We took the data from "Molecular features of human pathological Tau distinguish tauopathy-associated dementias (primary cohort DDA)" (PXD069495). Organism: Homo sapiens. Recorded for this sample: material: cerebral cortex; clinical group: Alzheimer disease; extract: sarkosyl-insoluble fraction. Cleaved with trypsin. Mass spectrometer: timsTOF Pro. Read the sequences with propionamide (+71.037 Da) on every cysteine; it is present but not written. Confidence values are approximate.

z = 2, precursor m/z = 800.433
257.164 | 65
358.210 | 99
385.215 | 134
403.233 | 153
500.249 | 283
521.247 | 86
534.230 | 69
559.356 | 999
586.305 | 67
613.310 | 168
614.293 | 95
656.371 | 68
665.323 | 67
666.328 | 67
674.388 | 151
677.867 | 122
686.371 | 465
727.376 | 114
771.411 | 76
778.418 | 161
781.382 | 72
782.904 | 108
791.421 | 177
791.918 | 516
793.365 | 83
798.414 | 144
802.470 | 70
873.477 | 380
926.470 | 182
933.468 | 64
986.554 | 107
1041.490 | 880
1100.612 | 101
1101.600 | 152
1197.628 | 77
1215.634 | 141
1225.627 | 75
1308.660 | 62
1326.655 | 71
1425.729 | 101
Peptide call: VERDNLAQDLATVR
P(correct): 99%
Alternative assignments: n/a
Formula: C66H114N22O24
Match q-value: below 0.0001
Termini: one end was not made by the enzyme
Interpreted peaks: 559.36 y(5), 1041.49 b(9), 791.92 precursor-NH3++, 686.37 y(12)++, 873.48 y(8), 500.25 b(4), 926.47 b(8), 791.42 precursor-H2O++, 613.31 b(11)++, 674.39 y(6), 798.41 b(7), 1215.63 y(11), 385.22 b(3), 677.87 y(12)-NH3++, 727.38 b(6), 986.55 y(9), 1100.61 y(10), 1425.73 b(13), 358.21 y(3)-NH3, 614.29 b(5), 521.25 b(9)++, 1197.63 y(11)-H2O, 1225.63 b(11), 781.38 b(7)-NH3, 1326.66 b(12), 656.37 y(6)-H2O, 257.16 y(2)-NH3, 1308.66 b(12)-H2O